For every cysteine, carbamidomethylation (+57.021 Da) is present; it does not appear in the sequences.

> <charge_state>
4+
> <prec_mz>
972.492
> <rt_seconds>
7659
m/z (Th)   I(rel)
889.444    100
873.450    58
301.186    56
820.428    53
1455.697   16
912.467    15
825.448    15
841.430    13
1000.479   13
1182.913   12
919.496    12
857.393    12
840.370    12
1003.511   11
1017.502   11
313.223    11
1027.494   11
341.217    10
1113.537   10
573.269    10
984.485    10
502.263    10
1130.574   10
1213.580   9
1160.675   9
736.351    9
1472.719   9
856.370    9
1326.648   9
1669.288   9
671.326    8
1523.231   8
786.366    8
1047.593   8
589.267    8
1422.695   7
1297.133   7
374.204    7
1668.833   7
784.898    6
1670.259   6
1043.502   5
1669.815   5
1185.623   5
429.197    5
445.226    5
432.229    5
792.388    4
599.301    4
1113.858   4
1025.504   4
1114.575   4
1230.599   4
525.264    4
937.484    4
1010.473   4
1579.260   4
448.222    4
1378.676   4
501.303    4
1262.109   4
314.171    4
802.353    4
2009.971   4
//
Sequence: AVAVPIYQTTSYAFDDTQHGADLFDLKVPGNIYTR
Estimated probability: 90%
Could also be: none found
Modifications: none | Theoretical neutral mass: 3885.9214 Da | Bond coverage: 11 of 34 | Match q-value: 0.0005 | Protein match: Homocysteine synthase (metY, Q9HUE4) | Residues: 20-54 | Organism: Pseudomonas aeruginosa | Neutral mass: 3885.939 Da | Stretches of unproven order: A1-V4, P5-Q8, T10-S11, A13-F14, D16-D25, P29-R35
Assigned peaks:
a4: 313.223
b4: 341.217
int PIY: 374.204
int GNIY: 448.222
int PIYQ: 502.263
y21^3: 792.388
y7: 820.428
b8-NH3: 825.448
y8: 919.496
y9: 1047.593
b11-NH3: 1114.575
y20^2: 1130.574
y10: 1160.675
y31^3: 1182.913
y23^2: 1297.133
y24^2: 1378.676
y26^2: 1472.719
y27^2: 1523.231

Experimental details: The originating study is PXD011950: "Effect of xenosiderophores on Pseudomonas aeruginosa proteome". Sample source (organism): Pseudomonas aeruginosa PAO1. Experimental condition: strain: PAO1; material: cell lysate; medium: iron-starvation medium. Proteolytic enzyme: trypsin. Mass spectrometer used: Q Exactive.